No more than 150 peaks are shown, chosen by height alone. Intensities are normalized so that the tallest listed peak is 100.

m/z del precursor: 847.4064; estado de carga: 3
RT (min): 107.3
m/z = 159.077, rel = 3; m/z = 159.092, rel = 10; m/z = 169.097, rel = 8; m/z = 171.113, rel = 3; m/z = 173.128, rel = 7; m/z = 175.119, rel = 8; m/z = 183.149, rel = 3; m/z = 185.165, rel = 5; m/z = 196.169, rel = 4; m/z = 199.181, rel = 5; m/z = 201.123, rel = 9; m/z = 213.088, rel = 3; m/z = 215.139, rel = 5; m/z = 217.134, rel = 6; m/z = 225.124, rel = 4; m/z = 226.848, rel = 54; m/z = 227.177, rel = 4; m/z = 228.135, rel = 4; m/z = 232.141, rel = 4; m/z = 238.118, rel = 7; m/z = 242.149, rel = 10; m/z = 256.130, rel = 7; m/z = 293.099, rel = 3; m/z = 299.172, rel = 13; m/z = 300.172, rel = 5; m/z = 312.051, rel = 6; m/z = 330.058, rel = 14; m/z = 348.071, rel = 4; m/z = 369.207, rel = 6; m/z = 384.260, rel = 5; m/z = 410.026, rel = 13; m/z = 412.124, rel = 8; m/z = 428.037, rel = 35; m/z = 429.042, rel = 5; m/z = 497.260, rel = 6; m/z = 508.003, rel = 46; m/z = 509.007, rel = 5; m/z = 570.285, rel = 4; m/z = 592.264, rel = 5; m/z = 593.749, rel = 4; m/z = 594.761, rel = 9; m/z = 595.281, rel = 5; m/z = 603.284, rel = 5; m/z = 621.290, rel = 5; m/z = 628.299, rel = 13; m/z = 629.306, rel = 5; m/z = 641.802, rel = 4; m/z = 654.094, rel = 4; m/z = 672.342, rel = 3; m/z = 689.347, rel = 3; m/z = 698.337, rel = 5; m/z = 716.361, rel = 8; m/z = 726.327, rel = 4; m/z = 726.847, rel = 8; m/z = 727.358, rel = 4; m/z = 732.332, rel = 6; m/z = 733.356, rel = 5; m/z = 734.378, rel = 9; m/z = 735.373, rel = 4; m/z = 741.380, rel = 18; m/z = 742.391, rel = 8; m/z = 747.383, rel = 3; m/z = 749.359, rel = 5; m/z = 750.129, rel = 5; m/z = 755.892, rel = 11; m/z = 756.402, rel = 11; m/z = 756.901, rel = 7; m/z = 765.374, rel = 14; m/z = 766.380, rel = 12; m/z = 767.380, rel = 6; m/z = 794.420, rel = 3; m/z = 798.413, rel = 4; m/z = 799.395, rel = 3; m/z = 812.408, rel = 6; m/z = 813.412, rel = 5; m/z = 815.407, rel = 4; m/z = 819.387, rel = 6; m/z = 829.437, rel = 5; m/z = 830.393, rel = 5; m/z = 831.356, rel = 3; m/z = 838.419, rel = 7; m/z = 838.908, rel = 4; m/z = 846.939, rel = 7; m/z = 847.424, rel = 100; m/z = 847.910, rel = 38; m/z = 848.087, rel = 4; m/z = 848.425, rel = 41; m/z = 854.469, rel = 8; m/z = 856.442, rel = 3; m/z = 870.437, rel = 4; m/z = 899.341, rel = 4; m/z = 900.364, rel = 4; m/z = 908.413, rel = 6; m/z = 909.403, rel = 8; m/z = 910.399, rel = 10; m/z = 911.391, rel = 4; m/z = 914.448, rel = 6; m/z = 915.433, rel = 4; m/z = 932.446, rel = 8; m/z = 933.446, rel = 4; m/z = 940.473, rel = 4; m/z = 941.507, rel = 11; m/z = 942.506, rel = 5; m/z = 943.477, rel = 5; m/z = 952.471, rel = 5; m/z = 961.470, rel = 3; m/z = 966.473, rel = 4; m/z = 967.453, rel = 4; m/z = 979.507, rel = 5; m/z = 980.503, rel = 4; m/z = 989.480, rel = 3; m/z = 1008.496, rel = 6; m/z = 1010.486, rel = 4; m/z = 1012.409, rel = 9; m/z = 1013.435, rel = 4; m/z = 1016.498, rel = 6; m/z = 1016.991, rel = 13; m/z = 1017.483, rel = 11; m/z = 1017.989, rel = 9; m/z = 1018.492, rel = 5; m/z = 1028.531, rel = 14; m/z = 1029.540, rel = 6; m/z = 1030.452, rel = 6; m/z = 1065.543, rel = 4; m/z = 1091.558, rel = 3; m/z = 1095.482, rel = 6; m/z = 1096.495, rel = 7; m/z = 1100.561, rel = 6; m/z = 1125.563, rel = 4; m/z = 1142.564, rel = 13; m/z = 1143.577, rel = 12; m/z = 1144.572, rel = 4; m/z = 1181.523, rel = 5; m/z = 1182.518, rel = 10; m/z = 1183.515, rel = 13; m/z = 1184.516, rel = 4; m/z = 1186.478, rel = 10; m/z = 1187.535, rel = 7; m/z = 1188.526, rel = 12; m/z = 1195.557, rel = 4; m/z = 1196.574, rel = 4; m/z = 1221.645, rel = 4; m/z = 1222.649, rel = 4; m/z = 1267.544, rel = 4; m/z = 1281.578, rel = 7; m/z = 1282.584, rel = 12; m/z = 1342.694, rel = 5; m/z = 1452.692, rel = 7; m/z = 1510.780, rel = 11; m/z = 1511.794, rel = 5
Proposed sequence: KALQECMQHNFSVFREGDAMAK - tentative, 40%; GSYHLADNERNTHELTRWQGR - speculative, 15%; none of these - tentative, 45%
The fragments do not clearly separate these candidates.
Peak identities for the first candidate:
| m/z | ion |
|---|---|
| 1183.515 | b10 |
| 1188.526 | b21-H2O^2+ |
| 201.123 | y2-NH3 |
| 932.446 | b8 |
| 1096.495 | b19^2+ |
| 592.264 | y6 |
| 1184.516 | b10 isotope |
| 933.446 | b8 isotope |
| 727.358 | y13-H2O^2+ |

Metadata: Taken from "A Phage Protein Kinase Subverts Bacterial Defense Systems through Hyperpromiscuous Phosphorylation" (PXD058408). Taxon: Escherichia coli. Sample conditions: material: cells. Digestion protease: trypsin. Frag. method: HCD.